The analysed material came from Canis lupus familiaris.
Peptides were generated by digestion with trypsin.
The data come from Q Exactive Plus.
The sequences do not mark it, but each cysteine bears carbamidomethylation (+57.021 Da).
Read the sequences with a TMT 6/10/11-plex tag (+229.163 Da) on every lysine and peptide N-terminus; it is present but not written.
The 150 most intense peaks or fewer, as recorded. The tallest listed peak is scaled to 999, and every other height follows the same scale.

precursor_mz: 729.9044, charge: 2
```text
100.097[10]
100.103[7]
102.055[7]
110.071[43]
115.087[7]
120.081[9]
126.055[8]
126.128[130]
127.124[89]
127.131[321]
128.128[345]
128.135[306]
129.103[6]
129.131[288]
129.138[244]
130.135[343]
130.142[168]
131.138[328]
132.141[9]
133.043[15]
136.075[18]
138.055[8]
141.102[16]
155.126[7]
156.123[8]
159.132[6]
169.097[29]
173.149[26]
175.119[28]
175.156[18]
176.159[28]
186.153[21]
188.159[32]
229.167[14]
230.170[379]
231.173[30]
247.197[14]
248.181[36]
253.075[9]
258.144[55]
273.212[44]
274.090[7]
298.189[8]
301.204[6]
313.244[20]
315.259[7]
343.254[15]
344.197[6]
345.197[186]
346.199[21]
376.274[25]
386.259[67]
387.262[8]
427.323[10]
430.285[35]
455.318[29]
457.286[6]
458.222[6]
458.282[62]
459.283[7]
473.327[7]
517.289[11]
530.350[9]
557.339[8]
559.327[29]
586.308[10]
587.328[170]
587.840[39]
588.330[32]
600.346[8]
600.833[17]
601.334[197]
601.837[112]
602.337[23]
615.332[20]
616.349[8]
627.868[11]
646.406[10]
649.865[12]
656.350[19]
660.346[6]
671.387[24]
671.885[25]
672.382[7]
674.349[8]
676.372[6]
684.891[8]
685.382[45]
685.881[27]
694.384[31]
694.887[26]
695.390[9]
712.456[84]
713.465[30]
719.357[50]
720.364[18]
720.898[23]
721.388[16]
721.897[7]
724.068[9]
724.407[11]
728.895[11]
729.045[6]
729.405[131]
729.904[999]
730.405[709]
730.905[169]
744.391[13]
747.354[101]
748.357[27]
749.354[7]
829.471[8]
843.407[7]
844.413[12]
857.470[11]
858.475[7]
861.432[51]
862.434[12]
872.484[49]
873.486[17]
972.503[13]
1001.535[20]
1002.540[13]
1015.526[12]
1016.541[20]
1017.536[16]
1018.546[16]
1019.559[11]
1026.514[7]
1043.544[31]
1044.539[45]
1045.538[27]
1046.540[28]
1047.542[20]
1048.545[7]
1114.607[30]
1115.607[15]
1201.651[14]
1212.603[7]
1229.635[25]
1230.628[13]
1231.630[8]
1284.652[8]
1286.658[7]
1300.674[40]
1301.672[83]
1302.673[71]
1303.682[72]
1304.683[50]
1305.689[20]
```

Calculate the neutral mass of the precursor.
Computed: 1457.794 Da. Method: (m/z − 1.00728) × 2.

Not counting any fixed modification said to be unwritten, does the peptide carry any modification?
Negative.

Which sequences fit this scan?
DLECPKPAA
P(correct): 99%

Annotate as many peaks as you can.
imm E	102.055
reporter ion	126.128
reporter ion	127.124
reporter ion	127.131
reporter ion	128.128
reporter ion	128.135
reporter ion	129.131
reporter ion	129.138
reporter ion	130.135
reporter ion	130.142
reporter ion	131.138
reporter ion M+1	132.141
imm C(cam)	133.043
tag ion	230.170
tag ion M+1	231.173
y3	258.144
b1	345.197
b1 M+1	346.199
a2	430.285
b2	458.282
b2 M+1	459.283
a3	559.327
b3	587.328
b3 M+1	588.330
b6(2+)	601.334
b6(2+) M+1	601.837
b6(2+) M+2	602.337
b7(2+)	649.865
b8-H2O(2+)	676.372
b8(2+)	685.382
b8(2+) M+1	685.881
y5	712.456
y5 M+1	713.465
a4	719.357
a4 M+1	720.364
precursor-H2O(2+)	720.898
precursor-NH3(2+)	721.388
precursor-NH3(2+) M+1	721.897
precursor(2+)	729.904
precursor(2+) M+1	730.405
precursor(2+) M+2	730.905
internal ECPK	744.391
b4	747.354
b4 M+1	748.357
b4 M+2	749.354
b5	844.413
y6	872.484
y6 M+1	873.486
y7	1001.535
y7 M+1	1002.540
y8	1114.607
y8 M+1	1115.607
b6	1201.651

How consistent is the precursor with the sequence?
We calculate m/z 729.9050, so the error is -0.8 ppm.

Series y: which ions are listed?
y3, y5, y6, y7 and y8.